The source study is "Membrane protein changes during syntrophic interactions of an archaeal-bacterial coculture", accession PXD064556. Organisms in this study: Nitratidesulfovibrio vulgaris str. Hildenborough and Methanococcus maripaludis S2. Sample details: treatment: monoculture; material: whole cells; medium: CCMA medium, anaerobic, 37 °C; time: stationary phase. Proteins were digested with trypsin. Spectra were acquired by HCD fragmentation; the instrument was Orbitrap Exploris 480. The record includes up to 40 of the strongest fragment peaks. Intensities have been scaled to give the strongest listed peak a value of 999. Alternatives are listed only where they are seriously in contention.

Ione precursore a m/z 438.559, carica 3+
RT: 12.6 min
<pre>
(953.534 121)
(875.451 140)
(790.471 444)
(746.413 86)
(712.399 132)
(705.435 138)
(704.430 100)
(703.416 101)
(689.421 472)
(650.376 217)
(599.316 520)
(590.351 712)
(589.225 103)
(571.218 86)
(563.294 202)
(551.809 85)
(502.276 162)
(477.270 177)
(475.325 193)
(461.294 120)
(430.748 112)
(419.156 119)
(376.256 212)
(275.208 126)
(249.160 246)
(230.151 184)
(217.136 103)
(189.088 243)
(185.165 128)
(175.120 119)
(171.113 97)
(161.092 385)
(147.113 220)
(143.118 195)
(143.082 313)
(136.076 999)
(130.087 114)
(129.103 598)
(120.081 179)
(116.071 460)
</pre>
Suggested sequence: STGDYTVDVTKK (prob. 99%)
PTMs: none
Calculated monoisotopic mass: 1312.6511 Da
Bonds covered: 9 of 11
Protein: Cell division protein FtsZ (ftsZ, Q6LXB6)
Species: Methanococcus maripaludis
Precursor neutral mass: 1312.655 Da
Residues the ladder does not order: S1-T2, G3-D4
Fragment matches: {"y_1": 147.113, "y_2": 275.208, "y_3": 376.256, "y_4": 475.325, "y_5": 590.351, "y_6": 689.421, "y_7": 790.471, "y_8": 953.534, "y_8 2+": 477.270, "y_10 2+": 563.294, "b_2": 189.088, "y_1-H2O": 129.103, "y_1-NH3": 130.087, "a_2": 161.092, "internal TK": 230.151, "Y immonium": 136.076}